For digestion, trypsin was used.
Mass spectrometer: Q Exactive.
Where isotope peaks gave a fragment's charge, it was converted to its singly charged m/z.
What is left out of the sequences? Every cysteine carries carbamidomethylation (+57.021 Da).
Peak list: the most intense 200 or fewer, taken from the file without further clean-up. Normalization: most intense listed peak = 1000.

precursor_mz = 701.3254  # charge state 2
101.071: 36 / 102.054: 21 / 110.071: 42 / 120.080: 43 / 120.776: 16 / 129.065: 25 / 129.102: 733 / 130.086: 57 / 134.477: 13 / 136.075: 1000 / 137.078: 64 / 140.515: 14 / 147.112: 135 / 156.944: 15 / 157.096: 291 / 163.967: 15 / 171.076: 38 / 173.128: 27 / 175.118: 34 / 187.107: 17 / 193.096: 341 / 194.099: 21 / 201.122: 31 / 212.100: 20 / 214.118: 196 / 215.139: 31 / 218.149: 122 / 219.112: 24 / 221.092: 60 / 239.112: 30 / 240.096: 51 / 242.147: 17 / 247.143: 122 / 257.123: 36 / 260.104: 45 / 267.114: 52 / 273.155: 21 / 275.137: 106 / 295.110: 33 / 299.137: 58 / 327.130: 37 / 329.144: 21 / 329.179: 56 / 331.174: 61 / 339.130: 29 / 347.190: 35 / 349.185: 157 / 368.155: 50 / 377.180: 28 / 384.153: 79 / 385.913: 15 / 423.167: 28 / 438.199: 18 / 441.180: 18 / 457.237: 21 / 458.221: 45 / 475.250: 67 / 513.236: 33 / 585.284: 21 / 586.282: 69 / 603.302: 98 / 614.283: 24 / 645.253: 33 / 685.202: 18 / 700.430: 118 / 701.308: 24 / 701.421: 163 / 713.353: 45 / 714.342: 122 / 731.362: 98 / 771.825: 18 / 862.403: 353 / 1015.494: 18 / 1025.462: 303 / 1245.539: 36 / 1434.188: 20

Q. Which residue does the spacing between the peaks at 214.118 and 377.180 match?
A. The two peaks differ by 163.062; this matches tyrosine (Y), residue mass 163.063.

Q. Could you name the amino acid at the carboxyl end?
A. That is lysine (K).

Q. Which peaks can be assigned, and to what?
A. immonium Q = 101.071, immonium E = 102.054, a2+ = 129.102, y1-NH3+ = 130.086, immonium Y = 136.075, immonium Y M+1 = 137.078, y1+ = 147.112, b2+ = 157.096, int(GY-CO) = 193.096, int(GY-CO) M+1 = 194.099, y2-NH3+ = 201.122, b3+ = 214.118, y2+ = 218.149, int(GY) = 221.092, int(QQ) = 257.123, int(MQ) = 260.104, int(YM-CO) = 267.114, int(YM) = 295.110, int(YY-CO) = 299.137, int(YY) = 327.130, int(QEA) = 329.144, y3-H2O+ = 329.179, y3+ = 347.190, a4+ = 349.185, b4+ = 377.180, int(GYY) = 384.153, int(YMQ) = 423.167, y4-H2O+ = 457.237, y4-NH3+ = 458.221, y4+ = 475.250, y8++ = 513.236, y5-NH3+ = 586.282, y5+ = 603.302, y6-H2O+ = 713.353, y6-NH3+ = 714.342, y6+ = 731.362, y7+ = 862.403, y8+ = 1025.462, y10+ = 1245.539

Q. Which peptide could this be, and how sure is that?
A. GVGYYMQQQEAK
Reliability: 99%

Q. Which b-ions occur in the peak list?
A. b2, b3 and b4.

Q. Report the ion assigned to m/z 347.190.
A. The ion y3+ gives the peak at m/z 347.190; it corresponds to the last 3 residues (EAK), charge 1+.

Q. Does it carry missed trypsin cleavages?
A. None.

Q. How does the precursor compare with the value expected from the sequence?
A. The theoretical m/z is 701.3270, which gives an error of -2.3 ppm.